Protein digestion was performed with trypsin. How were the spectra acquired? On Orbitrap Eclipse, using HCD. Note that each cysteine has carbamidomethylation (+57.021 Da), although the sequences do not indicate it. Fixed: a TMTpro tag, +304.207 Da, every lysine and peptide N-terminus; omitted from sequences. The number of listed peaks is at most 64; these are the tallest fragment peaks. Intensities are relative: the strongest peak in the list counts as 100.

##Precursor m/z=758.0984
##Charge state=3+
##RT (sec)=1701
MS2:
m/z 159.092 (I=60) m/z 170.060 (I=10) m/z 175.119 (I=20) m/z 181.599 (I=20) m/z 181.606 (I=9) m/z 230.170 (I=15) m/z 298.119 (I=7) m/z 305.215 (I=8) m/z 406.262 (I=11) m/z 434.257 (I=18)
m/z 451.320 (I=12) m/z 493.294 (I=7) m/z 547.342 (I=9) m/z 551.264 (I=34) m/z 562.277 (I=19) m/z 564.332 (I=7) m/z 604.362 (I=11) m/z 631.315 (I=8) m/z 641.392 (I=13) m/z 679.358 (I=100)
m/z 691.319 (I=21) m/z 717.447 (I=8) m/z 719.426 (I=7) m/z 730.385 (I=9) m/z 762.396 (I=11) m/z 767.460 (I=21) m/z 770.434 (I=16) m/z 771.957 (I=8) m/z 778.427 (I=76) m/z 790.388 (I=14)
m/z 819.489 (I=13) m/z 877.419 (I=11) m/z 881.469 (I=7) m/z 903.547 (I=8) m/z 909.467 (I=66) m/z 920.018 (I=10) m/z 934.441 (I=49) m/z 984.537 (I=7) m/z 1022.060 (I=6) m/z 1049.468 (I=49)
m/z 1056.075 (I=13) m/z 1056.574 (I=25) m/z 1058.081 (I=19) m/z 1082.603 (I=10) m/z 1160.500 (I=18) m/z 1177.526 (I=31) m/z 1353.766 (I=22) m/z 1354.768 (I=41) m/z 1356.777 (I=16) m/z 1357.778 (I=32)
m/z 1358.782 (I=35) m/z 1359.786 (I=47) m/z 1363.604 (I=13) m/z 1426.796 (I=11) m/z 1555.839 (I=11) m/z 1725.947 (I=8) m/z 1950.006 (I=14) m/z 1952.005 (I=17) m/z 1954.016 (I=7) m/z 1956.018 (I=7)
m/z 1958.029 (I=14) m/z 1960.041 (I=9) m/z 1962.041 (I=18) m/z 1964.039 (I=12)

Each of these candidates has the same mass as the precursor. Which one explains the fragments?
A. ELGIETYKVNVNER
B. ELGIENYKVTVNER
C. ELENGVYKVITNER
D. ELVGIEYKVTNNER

A, which is ELGIETYKVNVNER.

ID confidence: confident, 99%
What each peak is: y1 175.119 | y5 631.315 | y6 730.385 | y9 1426.796 | y10 1555.839 | y10++ 778.427 | y12 1725.947 | y13++ 920.018 | b1 434.257 | b2 547.342 | b3 604.362 | b4 717.447 | b8++ 771.957 | a1 406.262 | whole tag 305.215